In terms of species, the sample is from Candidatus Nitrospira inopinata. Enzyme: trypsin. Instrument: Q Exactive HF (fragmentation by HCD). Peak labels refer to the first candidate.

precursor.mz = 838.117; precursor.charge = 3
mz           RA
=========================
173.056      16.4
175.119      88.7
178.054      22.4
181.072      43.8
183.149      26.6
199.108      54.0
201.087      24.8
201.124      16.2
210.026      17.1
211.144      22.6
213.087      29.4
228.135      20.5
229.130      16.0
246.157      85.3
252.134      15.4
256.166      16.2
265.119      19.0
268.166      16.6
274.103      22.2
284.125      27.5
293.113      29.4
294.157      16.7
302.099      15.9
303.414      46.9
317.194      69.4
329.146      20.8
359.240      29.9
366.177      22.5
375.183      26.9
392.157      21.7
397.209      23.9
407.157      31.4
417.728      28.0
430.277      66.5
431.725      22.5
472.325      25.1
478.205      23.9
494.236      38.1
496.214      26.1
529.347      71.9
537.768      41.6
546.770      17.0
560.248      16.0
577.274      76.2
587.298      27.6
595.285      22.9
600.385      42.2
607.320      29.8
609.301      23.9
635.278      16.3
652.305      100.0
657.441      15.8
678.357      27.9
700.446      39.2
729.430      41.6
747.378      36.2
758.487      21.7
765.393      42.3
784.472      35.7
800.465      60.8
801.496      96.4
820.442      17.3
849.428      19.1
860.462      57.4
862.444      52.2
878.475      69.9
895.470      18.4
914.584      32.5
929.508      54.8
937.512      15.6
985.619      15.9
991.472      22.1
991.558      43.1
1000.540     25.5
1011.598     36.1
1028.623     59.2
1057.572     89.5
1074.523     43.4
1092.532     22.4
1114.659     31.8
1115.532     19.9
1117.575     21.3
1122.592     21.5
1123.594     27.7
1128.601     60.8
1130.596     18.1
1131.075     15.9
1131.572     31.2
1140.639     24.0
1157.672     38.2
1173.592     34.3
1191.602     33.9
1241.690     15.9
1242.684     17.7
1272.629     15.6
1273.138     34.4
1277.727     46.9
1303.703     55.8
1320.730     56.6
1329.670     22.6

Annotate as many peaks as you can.
175.119 -> y1 +R; 246.157 -> y2 +A; 317.194 -> y3 +A; 430.277 -> y4 +L; 529.347 -> y5 +V; 657.441 -> y6 +K; 758.487 -> y7 +T; 985.619 -> y9 +NL; 1114.659 -> y10 +E; 1277.727 -> y11 +Y; 229.130 -> y2-NH3

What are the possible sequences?
SHLDSVGPIETVYENLTKVLAAR - highly likely, 90%

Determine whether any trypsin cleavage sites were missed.
1 in total, after K18.